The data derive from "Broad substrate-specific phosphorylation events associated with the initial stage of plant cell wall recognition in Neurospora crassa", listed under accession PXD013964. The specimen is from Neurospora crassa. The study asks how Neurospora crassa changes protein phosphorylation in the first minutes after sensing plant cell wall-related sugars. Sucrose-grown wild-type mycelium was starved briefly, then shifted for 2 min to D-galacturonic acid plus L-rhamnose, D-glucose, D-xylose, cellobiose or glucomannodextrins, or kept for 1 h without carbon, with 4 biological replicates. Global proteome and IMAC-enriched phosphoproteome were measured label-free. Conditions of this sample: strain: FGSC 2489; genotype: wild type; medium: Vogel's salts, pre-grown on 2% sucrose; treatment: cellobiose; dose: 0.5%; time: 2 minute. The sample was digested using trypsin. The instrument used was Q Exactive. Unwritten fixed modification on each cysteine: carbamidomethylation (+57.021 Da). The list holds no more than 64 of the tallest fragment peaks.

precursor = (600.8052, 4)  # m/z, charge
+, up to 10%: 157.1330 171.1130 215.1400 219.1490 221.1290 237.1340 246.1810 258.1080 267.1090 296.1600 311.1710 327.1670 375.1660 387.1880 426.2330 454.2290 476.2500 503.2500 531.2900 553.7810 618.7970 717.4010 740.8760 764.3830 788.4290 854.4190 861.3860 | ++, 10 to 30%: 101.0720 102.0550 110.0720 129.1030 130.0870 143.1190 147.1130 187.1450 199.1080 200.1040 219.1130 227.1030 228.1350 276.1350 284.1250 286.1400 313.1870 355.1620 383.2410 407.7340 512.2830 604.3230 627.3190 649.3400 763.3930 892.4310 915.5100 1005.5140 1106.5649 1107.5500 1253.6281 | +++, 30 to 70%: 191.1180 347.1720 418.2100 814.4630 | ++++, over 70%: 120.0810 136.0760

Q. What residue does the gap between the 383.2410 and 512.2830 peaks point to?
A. The spacing of 129.0420 matches glutamate (E), whose residue mass is 129.0426.

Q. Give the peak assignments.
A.
147.11 y1 +K
246.18 y2 +V
383.24 y3 +H
512.28 y4 +E
649.34 y5 +H
763.39 y6 +N
892.43 y7 +E
1005.51 y8 +L
1106.56 y9 +T
553.78 y9 2+
1253.63 y10 +F
627.32 y10 2+
740.88 y13 2+ +GAV
219.11 b2 +AF
347.17 b3 +Q
418.21 b4 +A
531.29 b5 +I
129.10 y1-H2O
130.09 y1-NH3
618.80 y10-NH3 2+
191.12 a2
143.12 int AV-CO
171.11 int AV
187.15 int TL-CO
199.11 int PE-CO
200.10 int QA
215.14 int TL
227.10 int PE
228.14 int GAV
237.13 int HV
258.11 int EGA
267.11 int HE
276.14 int FQ
284.13 int PEG
313.19 int QAI
355.16 int PEGA
454.23 int PEGAV
476.25 int QAIY
503.25 int IYPE
101.07 Imm-Q
102.06 Imm-E
110.07 Imm-H
120.08 Imm-F
136.08 Imm-Y

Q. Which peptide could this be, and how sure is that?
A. AFQAIYPEGAVFTLENHEHVK
Conf.: high, 99%